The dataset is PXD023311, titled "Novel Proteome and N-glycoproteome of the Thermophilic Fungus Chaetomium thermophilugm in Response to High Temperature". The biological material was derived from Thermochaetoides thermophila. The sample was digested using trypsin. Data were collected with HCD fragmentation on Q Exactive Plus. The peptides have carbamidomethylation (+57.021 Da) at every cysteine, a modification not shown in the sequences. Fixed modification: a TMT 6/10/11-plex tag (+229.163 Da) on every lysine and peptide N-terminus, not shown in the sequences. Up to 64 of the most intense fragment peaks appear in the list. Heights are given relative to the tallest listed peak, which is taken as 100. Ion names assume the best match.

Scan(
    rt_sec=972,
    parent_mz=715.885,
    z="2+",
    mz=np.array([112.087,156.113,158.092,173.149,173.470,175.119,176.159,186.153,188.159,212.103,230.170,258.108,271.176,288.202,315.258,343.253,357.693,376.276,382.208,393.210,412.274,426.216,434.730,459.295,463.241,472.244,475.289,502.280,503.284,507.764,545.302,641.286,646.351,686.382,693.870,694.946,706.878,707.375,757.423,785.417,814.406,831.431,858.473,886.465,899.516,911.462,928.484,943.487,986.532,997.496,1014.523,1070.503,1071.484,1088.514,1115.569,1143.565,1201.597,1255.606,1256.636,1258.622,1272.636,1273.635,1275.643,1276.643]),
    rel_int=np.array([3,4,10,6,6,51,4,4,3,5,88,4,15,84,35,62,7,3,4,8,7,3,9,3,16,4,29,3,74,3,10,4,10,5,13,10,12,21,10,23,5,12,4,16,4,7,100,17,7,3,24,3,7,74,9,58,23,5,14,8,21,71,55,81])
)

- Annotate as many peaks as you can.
  112.087 immonium R-NH3 | 158.092 y1-NH3 | 175.119 y1 | 212.103 internal PN | 230.170 cleaved tag | 258.108 internal GAE | 271.176 y2-NH3 | 288.202 y2 | 315.258 a1 | 343.253 b1 | 475.289 a2 | 503.284 b2 | 545.302 y5 | 646.351 y6 | 706.878 prec-H2O++ | 707.375 prec-NH3++ | 757.423 a5 | 785.417 b5 | 814.406 y8-NH3 | 831.431 y8 | 858.473 a6 | 886.465 b6 | 911.462 y9-NH3 | 928.484 y9 | 943.487 b7 | 986.532 a8 | 997.496 b8-NH3 | 1014.523 b8 | 1070.503 y10-H2O | 1071.484 y10-NH3 | 1088.514 y10 | 1115.569 a9 | 1143.565 b9

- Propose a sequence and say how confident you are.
  LCPNATGAELR [99%]

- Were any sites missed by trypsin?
  Zero.